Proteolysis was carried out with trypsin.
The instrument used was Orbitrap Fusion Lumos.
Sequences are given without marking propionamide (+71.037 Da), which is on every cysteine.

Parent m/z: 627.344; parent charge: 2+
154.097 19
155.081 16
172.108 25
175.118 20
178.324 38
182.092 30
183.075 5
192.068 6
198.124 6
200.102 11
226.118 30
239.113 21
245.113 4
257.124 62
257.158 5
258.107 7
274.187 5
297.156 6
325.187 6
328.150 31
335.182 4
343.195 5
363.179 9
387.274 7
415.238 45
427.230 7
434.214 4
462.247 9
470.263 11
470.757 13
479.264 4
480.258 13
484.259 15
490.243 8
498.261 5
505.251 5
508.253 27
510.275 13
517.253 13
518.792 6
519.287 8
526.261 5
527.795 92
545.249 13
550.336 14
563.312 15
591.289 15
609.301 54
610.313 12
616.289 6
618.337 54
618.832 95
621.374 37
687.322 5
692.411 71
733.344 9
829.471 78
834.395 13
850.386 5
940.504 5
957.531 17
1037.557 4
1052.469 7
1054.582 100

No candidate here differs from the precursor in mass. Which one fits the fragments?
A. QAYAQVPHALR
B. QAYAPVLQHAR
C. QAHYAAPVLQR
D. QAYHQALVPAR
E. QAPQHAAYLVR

E

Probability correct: 0.99
Marked peaks:
1054.582 y9
618.832 precursor-NH3²⁺
527.795 y9²⁺
829.471 y7
692.411 y6
618.337 precursor-H2O²⁺
415.238 y7²⁺
621.374 y5
226.118 internal-PQ
182.092 b2-H2O
172.108 a2
175.118 y1
957.531 y8
563.312 y10²⁺
550.336 y4
470.757 y8-NH3²⁺
545.249 b5-NH3
200.102 b2
363.179 internal-PQH
519.287 y9-NH3²⁺
387.274 y3
297.156 b3
198.124 internal-PQ-CO
616.289 b6-NH3
940.504 y8-NH3
257.158 y2-NH3
274.187 y2
687.322 b7-NH3
505.251 internal-PQHAA
183.075 b2-NH3
850.386 b8-NH3
479.264 y8²⁺
1037.557 y9-NH3
434.214 b8²⁺